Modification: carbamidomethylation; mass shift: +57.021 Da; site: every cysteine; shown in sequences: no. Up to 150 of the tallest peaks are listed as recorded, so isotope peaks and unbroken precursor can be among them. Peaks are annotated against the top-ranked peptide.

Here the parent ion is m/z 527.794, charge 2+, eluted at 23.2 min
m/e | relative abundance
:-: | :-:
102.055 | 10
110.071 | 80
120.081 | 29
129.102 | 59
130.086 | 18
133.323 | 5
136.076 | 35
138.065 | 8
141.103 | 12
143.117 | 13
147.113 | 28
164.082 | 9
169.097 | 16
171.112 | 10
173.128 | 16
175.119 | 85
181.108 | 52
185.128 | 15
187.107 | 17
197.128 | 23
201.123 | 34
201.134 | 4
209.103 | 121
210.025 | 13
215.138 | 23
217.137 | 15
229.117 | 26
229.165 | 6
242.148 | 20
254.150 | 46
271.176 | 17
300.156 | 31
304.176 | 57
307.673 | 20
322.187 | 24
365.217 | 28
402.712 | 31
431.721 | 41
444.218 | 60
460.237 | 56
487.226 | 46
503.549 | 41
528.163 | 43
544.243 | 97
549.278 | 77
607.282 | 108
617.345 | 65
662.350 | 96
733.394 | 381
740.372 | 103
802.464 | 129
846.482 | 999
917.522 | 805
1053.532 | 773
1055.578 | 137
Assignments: y1 = 175.119, y4 = 549.278, y6 = 733.394, y7 = 846.482, y8 = 917.522, b2 = 209.103, b3 = 322.187, b3-H2O = 304.176, a2 = 181.108, internal-AL = 185.128, internal-IT-H2O = 197.128, internal-IT = 215.138, imm(H) = 110.071
Matches:
1. HALAITSWR (98%)
PTMs: none
Molecular formula: C48H75N15O12
Calculated mass: 1053.5720 Da
Backbone bonds with an ion: 5 of 8
Source protein: PsbP C-terminal domain-containing protein (CHLRE_07g328200v5, A8IHH9)
Location: 241-249
Protein's organism: Chlamydomonas reinhardtii
Precursor neutral mass: 1053.573 Da

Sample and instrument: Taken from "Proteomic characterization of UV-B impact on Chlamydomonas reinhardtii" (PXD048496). The sample derives from Chlamydomonas reinhardtii. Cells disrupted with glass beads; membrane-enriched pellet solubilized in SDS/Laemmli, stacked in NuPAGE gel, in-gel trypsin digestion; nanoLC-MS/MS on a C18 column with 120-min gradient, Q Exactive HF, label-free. Protein cleavage by trypsin. The measurements were made on Q Exactive HF.